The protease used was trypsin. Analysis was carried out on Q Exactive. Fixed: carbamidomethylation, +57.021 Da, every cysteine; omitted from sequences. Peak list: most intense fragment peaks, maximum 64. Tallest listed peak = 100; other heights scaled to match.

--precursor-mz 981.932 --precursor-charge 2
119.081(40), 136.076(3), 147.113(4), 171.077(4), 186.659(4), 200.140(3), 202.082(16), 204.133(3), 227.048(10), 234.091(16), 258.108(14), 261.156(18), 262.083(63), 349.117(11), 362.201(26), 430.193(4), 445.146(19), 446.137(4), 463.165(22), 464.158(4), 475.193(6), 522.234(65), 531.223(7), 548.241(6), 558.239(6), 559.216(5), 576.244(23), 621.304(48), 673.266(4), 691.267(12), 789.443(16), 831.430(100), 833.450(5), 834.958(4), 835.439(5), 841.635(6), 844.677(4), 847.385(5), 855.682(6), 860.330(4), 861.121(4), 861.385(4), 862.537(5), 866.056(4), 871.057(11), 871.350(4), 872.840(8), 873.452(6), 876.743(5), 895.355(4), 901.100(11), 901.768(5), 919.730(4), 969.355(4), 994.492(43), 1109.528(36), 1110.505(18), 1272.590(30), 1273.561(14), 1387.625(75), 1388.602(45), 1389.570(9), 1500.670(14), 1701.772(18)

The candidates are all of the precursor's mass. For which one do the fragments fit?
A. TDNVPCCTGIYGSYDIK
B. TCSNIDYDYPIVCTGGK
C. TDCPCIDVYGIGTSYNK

B, that is, TCSNIDYDYPIVCTGGK. The b and y ions that match come to 2 for A, 18 for B and 2 for C.

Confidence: very high, 99%
Fragment assignments: 136.076 imm Y, 147.113 y1, 202.082 internal SN, 204.133 y2, 234.091 a2, 261.156 y3, 262.083 b2, 349.117 b3, 362.201 y4, 430.193 internal SNID, 445.146 b4-18, 446.137 b4-17, 463.165 b4, 475.193 internal CSNI, 522.234 y5, 558.239 b5-18, 559.216 b5-17, 576.244 b5, 621.304 y6, 673.266 b6-18, 691.267 b6, 831.430 y8, 969.355 b8, 994.492 y9, 1109.528 y10, 1272.590 y11, 1387.625 y12, 1701.772 y15